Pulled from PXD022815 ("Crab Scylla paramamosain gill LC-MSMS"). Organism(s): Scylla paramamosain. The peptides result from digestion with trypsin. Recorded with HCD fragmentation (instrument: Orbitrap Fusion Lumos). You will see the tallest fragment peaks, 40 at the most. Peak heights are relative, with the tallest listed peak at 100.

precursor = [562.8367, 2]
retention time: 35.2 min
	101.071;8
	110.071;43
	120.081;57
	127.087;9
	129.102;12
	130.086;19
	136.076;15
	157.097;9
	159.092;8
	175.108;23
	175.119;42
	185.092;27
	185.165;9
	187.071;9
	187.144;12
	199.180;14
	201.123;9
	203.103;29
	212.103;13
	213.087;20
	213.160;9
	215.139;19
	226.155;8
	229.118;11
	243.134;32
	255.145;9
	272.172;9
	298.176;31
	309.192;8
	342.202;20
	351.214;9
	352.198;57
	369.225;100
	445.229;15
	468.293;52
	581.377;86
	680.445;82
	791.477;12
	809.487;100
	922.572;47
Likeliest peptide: TTIEVLVPPR
Match confidence: confident
PTMs: none | Calculated mass: 1123.6601 Da | Matched intensity: 77% | Cleavages seen: 8 of 9 | Protein match: Basement membrane-specific heparan sulfate proteoglycan core protein (O3P69_003490, A0AAW0UMJ9) | Position in protein: 1672-1681 | Observed mass: 1123.659 Da | Specificity: one end was not made by the enzyme | Residues whose order the peaks leave open: none
Fragment matches: 175.108 is a2 | 175.119 is y1 | 185.092 is b2-H2O | 185.165 is int(VL-CO) | 187.144 is int(TI-CO) | 201.123 is int(EV-CO) | 203.103 is b2 | 213.160 is int(VL) | 215.139 is int(TI) | 229.118 is int(EV) | 243.134 is int(IE) | 255.145 is y2-NH3 | 272.172 is y2 | 298.176 is b3-H2O | 342.202 is int(IEV) | 351.214 is y3-H2O | 352.198 is y3-NH3 | 369.225 is y3 | 445.229 is b4 | 468.293 is y4 | 581.377 is y5 | 680.445 is y6 | 791.477 is y7-H2O | 809.487 is y7 | 922.572 is y8